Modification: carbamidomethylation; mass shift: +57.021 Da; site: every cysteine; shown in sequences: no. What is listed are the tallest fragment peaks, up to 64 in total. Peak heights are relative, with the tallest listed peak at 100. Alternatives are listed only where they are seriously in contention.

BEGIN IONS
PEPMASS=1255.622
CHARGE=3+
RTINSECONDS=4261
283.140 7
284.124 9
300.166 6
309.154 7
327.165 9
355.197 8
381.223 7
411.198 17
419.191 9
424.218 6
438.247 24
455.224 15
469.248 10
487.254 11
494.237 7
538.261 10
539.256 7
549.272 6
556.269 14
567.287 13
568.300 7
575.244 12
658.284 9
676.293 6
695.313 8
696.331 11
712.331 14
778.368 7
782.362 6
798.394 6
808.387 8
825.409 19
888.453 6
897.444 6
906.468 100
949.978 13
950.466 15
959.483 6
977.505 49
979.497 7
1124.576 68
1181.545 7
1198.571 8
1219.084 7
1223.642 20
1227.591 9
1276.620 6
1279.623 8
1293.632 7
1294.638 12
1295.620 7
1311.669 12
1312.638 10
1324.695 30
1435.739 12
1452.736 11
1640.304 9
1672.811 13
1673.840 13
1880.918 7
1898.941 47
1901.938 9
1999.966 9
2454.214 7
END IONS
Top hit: VTATNPQGQTAELPTQQTPEGYQTVFAPLEEGPHK
Estimated confidence: 0.99
Molecular formula: C165H254N44O57
Matched intensity: 75%
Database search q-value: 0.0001
Protein match: Uncharacterized protein (DPMN_118122, A0A9D4JN80)
Residues: 2139-2173
Protein's organism: Dreissena polymorpha
Neutral mass: 3763.844 Da
Marked peaks: {"381.22": "y3", "438.25": "y4", "567.29": "y5", "696.33": "y6", "906.47": "y8", "977.51": "y9", "1124.58": "y10", "1223.64": "y11", "1324.70": "y12", "1452.74": "y13", "1672.81": "y15", "1898.94": "y17", "949.98": "y17++", "1999.97": "y18", "2454.21": "y22", "1227.59": "y22++", "487.25": "b5", "897.44": "b9", "1198.57": "b12", "1311.67": "b13", "549.27": "y5-H2O", "888.45": "y8-H2O", "959.48": "y9-H2O", "1435.74": "y13-NH3", "1880.92": "y17-H2O", "1219.08": "y22-NH3++", "355.20": "b4-H2O", "469.25": "b5-H2O", "1181.55": "b12-NH3", "1293.63": "b13-H2O", "1294.64": "b13-NH3", "283.14": "internal-PQG", "284.12": "internal-PEG", "309.15": "internal-PTQ-H2O", "327.17": "internal-PTQ", "411.20": "internal-PQGQ", "455.22": "internal-PTQQ", "556.27": "internal-PTQQT", "575.24": "internal-PEGYQ", "676.29": "internal-PEGYQT"}

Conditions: Species of origin: Dreissena polymorpha. Protease used: trypsin. MS/MS acquired on Q Exactive HF.